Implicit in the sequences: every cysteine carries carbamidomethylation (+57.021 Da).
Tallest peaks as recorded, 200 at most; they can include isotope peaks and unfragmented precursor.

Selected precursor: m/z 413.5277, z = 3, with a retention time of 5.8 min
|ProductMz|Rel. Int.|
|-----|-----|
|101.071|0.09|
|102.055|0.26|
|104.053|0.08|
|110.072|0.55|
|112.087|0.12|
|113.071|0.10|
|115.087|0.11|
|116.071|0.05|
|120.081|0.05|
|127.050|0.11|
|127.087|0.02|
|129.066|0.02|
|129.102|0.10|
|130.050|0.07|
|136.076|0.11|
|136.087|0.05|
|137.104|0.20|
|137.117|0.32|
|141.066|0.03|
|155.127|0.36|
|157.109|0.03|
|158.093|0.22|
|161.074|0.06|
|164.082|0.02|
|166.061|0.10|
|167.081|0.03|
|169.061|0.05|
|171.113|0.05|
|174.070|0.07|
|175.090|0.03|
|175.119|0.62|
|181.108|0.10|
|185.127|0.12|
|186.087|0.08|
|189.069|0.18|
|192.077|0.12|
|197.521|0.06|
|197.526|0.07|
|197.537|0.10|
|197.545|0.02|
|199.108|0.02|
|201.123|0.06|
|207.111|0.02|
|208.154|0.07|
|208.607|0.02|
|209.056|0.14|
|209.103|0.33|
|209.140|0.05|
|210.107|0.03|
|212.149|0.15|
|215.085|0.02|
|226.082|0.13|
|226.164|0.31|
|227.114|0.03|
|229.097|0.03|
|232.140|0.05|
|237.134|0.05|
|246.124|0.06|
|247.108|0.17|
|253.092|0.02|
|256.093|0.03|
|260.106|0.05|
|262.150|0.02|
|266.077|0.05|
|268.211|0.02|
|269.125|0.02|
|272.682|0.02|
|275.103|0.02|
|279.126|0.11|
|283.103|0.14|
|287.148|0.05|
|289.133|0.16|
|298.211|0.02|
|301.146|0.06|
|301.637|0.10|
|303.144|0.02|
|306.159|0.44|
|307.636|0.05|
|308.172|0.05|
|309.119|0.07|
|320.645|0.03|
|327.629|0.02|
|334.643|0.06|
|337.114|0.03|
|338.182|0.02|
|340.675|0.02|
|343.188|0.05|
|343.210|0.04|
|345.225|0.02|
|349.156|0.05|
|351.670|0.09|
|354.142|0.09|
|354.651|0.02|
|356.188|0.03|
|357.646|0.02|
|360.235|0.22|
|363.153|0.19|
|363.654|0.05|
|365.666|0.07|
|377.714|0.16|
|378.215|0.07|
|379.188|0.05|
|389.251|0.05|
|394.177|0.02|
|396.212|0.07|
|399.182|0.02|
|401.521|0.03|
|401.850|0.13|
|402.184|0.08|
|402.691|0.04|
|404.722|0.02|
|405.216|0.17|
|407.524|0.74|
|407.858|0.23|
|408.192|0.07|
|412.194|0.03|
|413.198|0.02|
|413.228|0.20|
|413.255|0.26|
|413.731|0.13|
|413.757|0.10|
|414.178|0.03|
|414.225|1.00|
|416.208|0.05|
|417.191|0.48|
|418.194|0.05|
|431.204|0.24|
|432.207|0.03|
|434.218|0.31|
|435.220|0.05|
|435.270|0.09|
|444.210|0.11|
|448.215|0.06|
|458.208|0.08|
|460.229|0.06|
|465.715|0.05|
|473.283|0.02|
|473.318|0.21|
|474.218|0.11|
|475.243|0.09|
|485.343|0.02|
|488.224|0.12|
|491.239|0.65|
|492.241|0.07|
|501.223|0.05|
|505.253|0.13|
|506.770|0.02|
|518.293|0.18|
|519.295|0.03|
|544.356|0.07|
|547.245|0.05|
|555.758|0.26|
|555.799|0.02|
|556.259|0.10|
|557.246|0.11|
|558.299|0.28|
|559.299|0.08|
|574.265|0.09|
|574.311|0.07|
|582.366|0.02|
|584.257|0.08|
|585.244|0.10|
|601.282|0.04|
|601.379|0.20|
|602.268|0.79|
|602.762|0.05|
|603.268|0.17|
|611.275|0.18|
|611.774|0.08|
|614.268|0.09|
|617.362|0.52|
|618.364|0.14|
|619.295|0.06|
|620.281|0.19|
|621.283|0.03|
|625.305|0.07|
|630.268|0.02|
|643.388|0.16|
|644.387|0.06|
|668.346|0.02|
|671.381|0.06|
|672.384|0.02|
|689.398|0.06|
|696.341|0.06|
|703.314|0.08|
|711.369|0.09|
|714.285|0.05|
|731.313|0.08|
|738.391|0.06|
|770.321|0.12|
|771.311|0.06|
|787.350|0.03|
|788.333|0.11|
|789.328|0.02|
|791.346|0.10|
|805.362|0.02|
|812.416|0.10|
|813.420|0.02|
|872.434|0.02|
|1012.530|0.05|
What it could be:
- QYRGNEGQMR - 99%
Modifications: none
Formula: C49H79N19O17S
Theoretical neutral mass: 1237.5622 Da
Explained intensity: 37%
Bonds covered: 8 of 9
Source protein: Rho-associated protein kinase 1 (ROCK1, Q13464)
Taxon: Homo sapiens
Measured neutral mass: 1237.561 Da
Order not fixed by the main ion series: Y2-R3
Peak annotations:
602.27  b5-17
407.52  precursor-18^3
491.24  y4
175.12  y1
417.19  y3-17
306.16  y2
434.22  y3
102.06  imm. E
555.76  y9^2
431.20  b3-17
407.86  precursor-18^3 M+1
158.09  y1-17
620.28  y5
603.27  b5-17 M+1
289.13  y2-17
505.25  b4
112.09  imm. R-17
488.22  b4-17
788.33  b7-17
136.08  imm. Y
301.64  b5-17^2
791.35  y7
556.26  y9^2 M+1
101.07  a1
731.31  b6-17
458.21  b8-18^2
186.09  int GQ
104.05  imm. M
492.24  y4 M+1
365.67  b6-18^2
408.19  precursor-18^3 M+2
246.12  y4^2
301.15  b5-18^2
619.30  b5
260.11  int QM
547.25  y9-17^2
418.19  y3-17 M+1
416.21  y3-18
435.22  y3 M+1
465.72  y8-17^2
601.28  b5-18
621.28  y5 M+1
787.35  b7-18
432.21  b3-17 M+1
157.11  y1-18
805.36  b7
394.18  b7-18^2
275.10  b2-17

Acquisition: Taxonomy: Homo sapiens. Conditions of this sample: strain: HEK293; material: cells; extract: total proteome; method: SILAC labelling; fraction: 10. For digestion, trypsin was used. Fragmentation technique: HCD.